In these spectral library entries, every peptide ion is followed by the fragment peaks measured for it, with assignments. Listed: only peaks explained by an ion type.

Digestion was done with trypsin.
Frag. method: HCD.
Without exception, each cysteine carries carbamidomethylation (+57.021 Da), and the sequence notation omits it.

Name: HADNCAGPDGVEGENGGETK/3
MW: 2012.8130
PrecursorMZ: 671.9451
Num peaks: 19
226.12 30 internal AGP
248.16 17 y2
270.11 45 internal GPD
327.13 14 internal GPDG
434.23 13 y4
491.24 18 y5
498.18 26 b10++
547.72 30 b11++
598.20 32 b5
626.26 12 y19+++
644.79 21 y13++
669.24 59 b6
726.26 75 b7
791.35 85 y8
920.39 100 y9
938.35 17 b9
995.36 33 b10
1076.49 17 y11
1094.43 16 b11
Probability: 99%

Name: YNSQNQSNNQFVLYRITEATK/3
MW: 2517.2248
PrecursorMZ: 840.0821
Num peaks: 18
248.16 26 y2
278.11 67 b2
319.20 28 y3
547.81 18 y9++
791.93 20 y13++
834.08 36 precursor-H2O+++
834.41 100 precursor-NH3+++
848.95 22 y14++
892.47 76 y15++
947.98 33 y16-NH3++
956.49 27 y16++
981.53 26 y8
1013.52 43 y17++
1014.02 73 y17++ 13C
1094.61 32 y9
1121.06 31 y19++
1121.57 79 y19++ 13C
1193.68 18 y10
Probability: 99%

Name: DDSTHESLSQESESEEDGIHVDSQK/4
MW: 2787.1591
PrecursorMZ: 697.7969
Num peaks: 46
171.08 17 internal ST-H2O
189.09 21 internal ST
199.07 21 internal ES-H2O
203.07 9 a2
216.10 22 internal SQ
217.08 27 internal ES
231.06 17 b2
258.11 9 internal QE
362.20 16 y3
442.23 13 y8++
477.23 19 y4
477.69 10 b9-H2O++
541.72 15 b10-H2O++
550.73 12 b10++
556.20 11 b5
576.30 13 y5
606.27 12 y16+++
606.74 9 b11-NH3++
615.25 41 b11++
628.79 14 y11++
635.27 17 y17+++
649.76 9 b12-H2O++
658.76 13 b12++
672.30 69 y12++
685.24 21 b6
693.29 43 precursor-H2O++++
693.54 55 precursor-NH3++++
693.79 44 precursor-NH3++++ 13C
713.35 30 y6
714.28 10 b13-H2O++
723.29 12 b13++
727.82 14 y13-H2O++
736.82 37 y13++
754.26 17 b7-H2O
771.34 12 y14-H2O++
772.27 26 b7
780.34 100 y14++
835.86 14 y15-H2O++
844.86 46 y15++
867.34 17 b8-H2O
883.46 12 y8
885.35 30 b8
900.38 11 y16-NH3++
954.37 18 b9-H2O
972.38 23 b9
998.49 11 y9
Probability: 99%